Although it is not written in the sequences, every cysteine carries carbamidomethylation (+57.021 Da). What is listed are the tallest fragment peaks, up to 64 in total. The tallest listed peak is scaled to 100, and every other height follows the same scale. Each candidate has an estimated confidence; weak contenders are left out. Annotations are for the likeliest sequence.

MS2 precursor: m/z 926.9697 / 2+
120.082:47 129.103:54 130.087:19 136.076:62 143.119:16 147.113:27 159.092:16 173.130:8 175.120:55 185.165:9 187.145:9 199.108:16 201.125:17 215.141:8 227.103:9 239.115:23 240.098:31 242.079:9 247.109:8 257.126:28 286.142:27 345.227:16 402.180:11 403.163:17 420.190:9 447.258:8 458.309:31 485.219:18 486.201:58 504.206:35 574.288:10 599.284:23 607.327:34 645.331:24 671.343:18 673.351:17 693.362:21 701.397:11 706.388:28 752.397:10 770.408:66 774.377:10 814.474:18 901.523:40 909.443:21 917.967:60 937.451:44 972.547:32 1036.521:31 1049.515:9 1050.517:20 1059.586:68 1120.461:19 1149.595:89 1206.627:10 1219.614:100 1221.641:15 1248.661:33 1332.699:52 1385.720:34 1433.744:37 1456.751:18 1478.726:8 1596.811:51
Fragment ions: y1 +R at 175.120, y3 +VA at 345.227, y4 +I at 458.309, y6 +QD at 701.397, y7 +L at 814.474, y8 +S at 901.523, y9 +A at 972.547, y10 +S at 1059.586, y11 +C at 1219.614, y12 +L at 1332.699, y13 +T at 1433.744, y14 +Y at 1596.811, b2 +QQ at 257.126, b3 +Y at 420.190, b2-H2O at 239.115, b2-NH3 at 240.098, b3-H2O at 402.180, b3-NH3 at 403.163, b4-NH3 at 504.206, parent-H2O++ at 917.967, int SL-CO at 173.130, int TL-CO at 187.145, int SL at 201.125, int TL at 215.141, imm. Y at 136.076
What it could be:
  QQYTLCSASLQDIVAR (99%)
PTMs: only the fixed ones; Formula: C78H129N23O27S; Matched intensity: 46%; Measured neutral mass: 1851.925 Da; Order not shown by the fragments: Q11-D12, V14-A15

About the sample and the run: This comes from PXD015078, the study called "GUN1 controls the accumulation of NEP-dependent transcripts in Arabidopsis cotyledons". Species of origin: Arabidopsis thaliana. Sample details: strain: Col-0; genotype: wild type; material: seedlings (cotyledons); treatment: none (no lincomycin); time: 6 days after sowing; extract: soluble protein fraction. Proteins were cut into peptides with trypsin. Acquired on Q Exactive.